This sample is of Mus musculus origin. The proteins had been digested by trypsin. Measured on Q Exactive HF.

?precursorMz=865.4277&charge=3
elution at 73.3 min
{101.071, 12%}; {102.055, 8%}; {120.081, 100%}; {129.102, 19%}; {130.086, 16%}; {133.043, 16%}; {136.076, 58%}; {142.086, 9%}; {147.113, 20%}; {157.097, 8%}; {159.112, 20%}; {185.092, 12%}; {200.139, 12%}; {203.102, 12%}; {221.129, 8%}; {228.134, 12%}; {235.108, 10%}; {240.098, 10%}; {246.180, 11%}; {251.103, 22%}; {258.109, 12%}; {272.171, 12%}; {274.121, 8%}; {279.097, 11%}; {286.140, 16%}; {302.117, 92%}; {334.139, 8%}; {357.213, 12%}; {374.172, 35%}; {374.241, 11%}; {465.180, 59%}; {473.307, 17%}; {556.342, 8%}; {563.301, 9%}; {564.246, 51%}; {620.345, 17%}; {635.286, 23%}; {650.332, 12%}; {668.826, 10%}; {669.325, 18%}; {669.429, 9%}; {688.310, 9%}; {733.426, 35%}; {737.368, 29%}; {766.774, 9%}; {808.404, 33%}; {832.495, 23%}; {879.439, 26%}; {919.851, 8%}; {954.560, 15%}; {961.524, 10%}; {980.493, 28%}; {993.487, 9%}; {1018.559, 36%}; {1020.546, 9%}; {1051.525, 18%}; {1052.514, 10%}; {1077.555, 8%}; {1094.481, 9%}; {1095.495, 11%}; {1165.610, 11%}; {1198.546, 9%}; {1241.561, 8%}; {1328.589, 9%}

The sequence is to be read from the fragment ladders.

The neutral mass calculated from the precursor m/z 865.4277 and charge 3+ is 2593.261 Da.

y series from the C-terminal end, starting value H2O + H+ (19.018):
y1 147.113: +128.095 = K
y2 246.180: +99.067 = V
y3 374.241: +128.061 = Q
y4 473.307: +99.066 = V
y5 620.345: +147.038 = M(+15.99)
y6 733.426: +113.081 = L/I
y7 832.495: +99.069 = V
y8 961.524: +129.029 = E
y9 1018.559: +57.035 = G
y10 1165.610: +147.051 = F
Remainder from the last y ion to MH+: 1428.66 = residues not identified by this step

For the b series, read from the N-terminus and start from a proton (1.007):
b2 203.102: +202.095 = a gap that could be A + M, or T + T
b(n) 688.310: +485.208 = residues not identified by this step
b(n) 1094.481: +406.171 = residues not identified by this step
b(n) 1241.561: +147.080 = F
b(n) 1328.589: +87.028 = S

Joining the ladders at b 1328.589 and y 1165.610: 101.08 = T

These singly charged ions give only part of the sequence: <gap 202.095><gap 485.208><gap 406.171>FSTFGEVLM(ox)VQVK. L is written for L/I.

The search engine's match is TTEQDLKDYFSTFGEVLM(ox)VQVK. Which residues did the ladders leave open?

The gap of 202.095 is TT, calculated 202.095.
The gap of 485.208 is EQDL, calculated 485.212.
The gap of 406.171 is KDY, calculated 406.185.
Its calculated mass is 2593.262 Da, and the precursor gives 2593.261.

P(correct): 99%
Identified fragments:
101.071,immonium Q
102.055,immonium E
120.081,immonium F
129.102,y1-H2O
130.086,y1-NH3
136.076,immonium Y
147.113,y1
185.092,b2-H2O
203.102,b2
246.180,y2
286.140,internal GEV
334.139,internal FGE
357.213,y3-NH3
374.241,y3
473.307,y4
556.342,y5-CH4SO
620.345,y5
669.429,y6-CH4SO
688.310,b6
733.426,y6
832.495,y7
954.560,y9-CH4SO
961.524,y8
1018.559,y9
1094.481,b9
1165.610,y10
1241.561,b10
1328.589,b11